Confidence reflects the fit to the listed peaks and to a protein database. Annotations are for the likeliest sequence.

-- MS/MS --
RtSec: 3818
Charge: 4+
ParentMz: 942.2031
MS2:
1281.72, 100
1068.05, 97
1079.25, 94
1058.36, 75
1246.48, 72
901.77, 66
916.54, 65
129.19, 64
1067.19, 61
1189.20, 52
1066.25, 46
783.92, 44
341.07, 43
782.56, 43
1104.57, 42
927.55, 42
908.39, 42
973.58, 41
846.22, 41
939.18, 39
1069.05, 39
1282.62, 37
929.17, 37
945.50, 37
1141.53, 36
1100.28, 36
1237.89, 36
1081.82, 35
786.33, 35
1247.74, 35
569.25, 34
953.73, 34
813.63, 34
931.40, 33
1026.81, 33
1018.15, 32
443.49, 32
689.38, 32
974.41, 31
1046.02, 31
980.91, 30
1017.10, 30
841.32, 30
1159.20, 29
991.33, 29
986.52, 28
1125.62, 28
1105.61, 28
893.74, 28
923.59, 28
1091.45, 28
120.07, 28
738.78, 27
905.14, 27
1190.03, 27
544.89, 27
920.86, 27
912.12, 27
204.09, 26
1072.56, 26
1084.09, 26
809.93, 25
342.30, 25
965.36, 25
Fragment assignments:
204.09 → y2 +GK
341.07 → y3 +H
569.25 → y5 +LD
1246.48 → y22²⁺
1281.72 → y23²⁺ +A
991.33 → b11
939.18 → b19²⁺
1159.20 → b24²⁺
129.19 → y1-H2O
965.36 → b20-H2O²⁺
1067.19 → y19²⁺ or b22²⁺
1104.57 → y9 or b12
120.07 → Imm-F
Sequences that fit:
* VSNGAGTMSVSLVADENPFAQGALKSEDC(+57.02)FILDHGK selected as M+1 - toss-up, 40%
* VSN(+0.98)GAGTMSVSLVADENPFAQGALKSEDC(+57.02)FILDHGK - long shot, 10%
* VSNGAGTMSVSLVADENPFAQ(+0.98)GALKSEDC(+57.02)FILDHGK - long shot, 10%
Observed mass: 3764.783 Da (M+1 peak)

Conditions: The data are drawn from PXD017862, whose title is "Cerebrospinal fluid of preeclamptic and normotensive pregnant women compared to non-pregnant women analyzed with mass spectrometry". The sample was prepared from Homo sapiens. Recorded for this sample: material: cerebrospinal fluid; clinical group: non-pregnant. Protease used: trypsin. The peptide ions were fragmented by HCD; the mass spectrometer was Orbitrap Fusion Lumos. Low-resolution MS/MS; allow 0.5 m/z on fragment masses.